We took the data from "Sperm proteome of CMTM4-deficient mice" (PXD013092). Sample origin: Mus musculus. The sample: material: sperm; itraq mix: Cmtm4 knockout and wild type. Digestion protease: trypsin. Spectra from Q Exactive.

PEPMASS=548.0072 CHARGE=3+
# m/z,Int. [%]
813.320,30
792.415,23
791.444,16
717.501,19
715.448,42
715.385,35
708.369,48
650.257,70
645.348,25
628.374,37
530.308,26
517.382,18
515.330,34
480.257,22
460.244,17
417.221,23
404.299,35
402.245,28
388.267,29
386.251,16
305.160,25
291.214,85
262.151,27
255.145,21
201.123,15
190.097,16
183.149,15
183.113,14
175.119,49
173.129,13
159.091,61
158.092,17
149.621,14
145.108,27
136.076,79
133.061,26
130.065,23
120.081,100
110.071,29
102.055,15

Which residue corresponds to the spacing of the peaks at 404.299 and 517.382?
The spacing of 113.083 matches leucine or isoleucine (L/I), whose residue mass is 113.084.

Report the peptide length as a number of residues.
A total of 14 residues.

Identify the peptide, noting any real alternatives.
- (+144.10)-ASGGIGQPLSLLLK(+144.10): 0.99

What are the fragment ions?
- 291.214: y1
- 404.299: y2
- 517.382: y3
- 717.501: y5
- 417.221: b4
- 530.308: b5
- 715.385: b7
- 145.108: cleaved tag

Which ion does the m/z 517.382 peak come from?
Ion: y3. m/z: 517.382. Corresponds to the last 3 residues (LLK), charge 1+.

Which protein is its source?
Malate dehydrogenase, mitochondrial (Mdh2, P08249), residues 32 to 45.

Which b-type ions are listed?
b4, b5 and b7.

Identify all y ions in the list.
y1, y2, y3 and y5.